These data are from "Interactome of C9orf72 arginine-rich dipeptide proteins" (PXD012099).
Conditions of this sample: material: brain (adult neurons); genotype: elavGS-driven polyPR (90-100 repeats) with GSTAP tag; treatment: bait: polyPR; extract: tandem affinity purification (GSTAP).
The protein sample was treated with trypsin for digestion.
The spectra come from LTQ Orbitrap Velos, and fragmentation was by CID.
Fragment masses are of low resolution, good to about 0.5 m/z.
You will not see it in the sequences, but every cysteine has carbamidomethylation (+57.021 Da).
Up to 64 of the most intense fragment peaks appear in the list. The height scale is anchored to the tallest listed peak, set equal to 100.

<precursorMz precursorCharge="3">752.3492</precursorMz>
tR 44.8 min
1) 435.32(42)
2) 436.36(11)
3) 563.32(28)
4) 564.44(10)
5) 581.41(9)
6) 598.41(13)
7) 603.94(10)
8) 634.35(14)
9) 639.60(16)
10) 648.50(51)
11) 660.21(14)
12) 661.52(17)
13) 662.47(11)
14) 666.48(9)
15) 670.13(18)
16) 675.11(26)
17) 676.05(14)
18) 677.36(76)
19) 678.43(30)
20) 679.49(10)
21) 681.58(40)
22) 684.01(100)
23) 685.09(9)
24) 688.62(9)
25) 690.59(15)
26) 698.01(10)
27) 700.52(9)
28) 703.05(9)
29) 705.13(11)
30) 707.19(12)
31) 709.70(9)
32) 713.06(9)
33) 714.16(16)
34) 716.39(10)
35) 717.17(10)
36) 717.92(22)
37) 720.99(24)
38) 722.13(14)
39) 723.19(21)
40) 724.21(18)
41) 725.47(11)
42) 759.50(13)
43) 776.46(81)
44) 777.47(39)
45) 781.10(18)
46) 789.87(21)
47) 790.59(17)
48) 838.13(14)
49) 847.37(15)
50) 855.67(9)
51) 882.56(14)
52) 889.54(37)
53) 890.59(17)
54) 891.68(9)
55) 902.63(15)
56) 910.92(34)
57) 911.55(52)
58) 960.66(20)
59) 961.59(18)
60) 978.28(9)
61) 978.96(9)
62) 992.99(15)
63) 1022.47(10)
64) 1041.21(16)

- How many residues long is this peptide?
  19 residues long.

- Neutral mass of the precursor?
  2254.026 Da, i.e. (m/z − 1.00728) × 3.

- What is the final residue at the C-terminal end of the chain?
  Arginine (R).

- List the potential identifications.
  DHQQDVDEEQAAIVNQPYR
Match confidence: confident

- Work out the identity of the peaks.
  [(684.01, "b12(2+)"), (776.46, "y6"), (677.36, "y5"), (648.50, "b11(2+)"), (435.32, "y3"), (777.47, "y6 13C"), (889.54, "y7"), (910.92, "b16(2+)"), (678.43, "y5 13C"), (563.32, "y4"), (789.87, "b14(2+)"), (960.66, "y8"), (890.59, "y7 13C"), (1041.21, "b18(2+)"), (436.36, "y3 13C"), (564.44, "y4 13C"), (709.70, "y12(2+)")]

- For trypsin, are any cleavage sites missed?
  No, none.

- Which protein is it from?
  Z band alternatively spliced PDZ-motif protein 66, isoform E (Zasp66, Q8IQB4), residues 203 to 221; number of other genes with the same peptide: 1.